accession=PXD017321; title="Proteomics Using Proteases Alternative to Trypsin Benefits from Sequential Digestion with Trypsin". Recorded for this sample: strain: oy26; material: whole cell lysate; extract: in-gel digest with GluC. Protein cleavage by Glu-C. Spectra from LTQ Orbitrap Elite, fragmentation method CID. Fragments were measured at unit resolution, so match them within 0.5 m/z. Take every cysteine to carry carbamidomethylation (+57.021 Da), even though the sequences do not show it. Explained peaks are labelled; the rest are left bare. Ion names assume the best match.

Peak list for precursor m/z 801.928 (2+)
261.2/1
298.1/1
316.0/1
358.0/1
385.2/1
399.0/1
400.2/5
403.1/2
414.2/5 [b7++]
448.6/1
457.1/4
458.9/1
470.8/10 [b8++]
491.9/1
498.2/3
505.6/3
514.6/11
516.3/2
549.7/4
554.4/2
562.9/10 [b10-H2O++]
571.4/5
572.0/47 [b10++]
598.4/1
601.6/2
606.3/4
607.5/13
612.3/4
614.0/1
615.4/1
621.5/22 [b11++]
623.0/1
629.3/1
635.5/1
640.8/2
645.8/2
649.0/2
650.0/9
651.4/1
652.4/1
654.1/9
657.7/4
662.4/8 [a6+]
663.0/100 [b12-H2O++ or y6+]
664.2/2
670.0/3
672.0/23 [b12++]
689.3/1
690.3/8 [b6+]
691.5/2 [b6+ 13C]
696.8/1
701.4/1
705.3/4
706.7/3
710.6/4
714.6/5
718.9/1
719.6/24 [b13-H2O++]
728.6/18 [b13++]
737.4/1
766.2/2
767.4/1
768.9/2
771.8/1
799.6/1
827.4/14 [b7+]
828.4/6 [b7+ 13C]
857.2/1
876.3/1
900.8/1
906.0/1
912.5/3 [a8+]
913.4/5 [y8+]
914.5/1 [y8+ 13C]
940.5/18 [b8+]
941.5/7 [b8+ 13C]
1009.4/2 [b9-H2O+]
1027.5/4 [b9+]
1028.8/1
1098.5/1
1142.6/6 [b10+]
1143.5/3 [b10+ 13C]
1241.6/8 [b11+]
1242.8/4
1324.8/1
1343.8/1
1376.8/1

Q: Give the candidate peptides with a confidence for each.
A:
1. LLSRGYHLSDVTLE, 99%